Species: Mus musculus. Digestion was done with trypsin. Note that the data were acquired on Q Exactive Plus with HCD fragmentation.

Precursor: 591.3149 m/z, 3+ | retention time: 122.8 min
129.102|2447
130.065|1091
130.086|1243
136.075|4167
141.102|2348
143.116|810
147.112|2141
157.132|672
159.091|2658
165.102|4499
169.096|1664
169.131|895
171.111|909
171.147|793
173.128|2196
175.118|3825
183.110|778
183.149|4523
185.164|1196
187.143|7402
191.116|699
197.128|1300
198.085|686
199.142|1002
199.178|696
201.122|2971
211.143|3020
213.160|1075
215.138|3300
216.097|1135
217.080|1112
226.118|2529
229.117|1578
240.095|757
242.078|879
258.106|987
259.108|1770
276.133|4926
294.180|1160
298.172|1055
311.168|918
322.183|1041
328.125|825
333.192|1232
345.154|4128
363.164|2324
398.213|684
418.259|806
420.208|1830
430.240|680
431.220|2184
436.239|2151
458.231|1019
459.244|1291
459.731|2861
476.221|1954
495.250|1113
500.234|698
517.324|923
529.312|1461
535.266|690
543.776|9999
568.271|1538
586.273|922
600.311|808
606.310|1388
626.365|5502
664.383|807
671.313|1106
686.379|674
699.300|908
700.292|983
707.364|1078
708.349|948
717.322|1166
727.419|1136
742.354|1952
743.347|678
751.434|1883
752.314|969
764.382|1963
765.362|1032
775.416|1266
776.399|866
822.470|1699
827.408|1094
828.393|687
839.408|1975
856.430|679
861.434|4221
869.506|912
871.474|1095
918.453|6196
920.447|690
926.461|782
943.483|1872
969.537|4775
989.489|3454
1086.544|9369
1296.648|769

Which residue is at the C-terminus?
That is arginine (R).

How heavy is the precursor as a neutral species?
Mass (neutral) 1770.923 Da, computed as (m/z − 1.00728) × 3.

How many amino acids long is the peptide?
It contains 16 residues.

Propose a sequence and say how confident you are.
FQSLPLPAGPGTFHFR
Posterior probability: 0.99

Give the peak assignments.
175.118 (y1); 226.118 (internal PAG); 259.108 (b2-NH3); 276.133 (b2); 322.183 (y2); 345.154 (b3-H2O); 363.164 (b3); 431.220 (y7++); 459.244 (y3); 459.731 (y8++); 495.250 (y9++); 535.266 (y10-NH3++); 543.776 (y10++); 600.311 (y11++); 606.310 (y4); 686.379 (b6); 707.364 (y5); 764.382 (y6); 861.434 (y7); 918.453 (y8); 989.489 (y9); 1086.544 (y10); 1296.648 (b13-NH3)

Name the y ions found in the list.
y1, y2, y3, y4, y5, y6, y7, y8, y9, y10 and y11.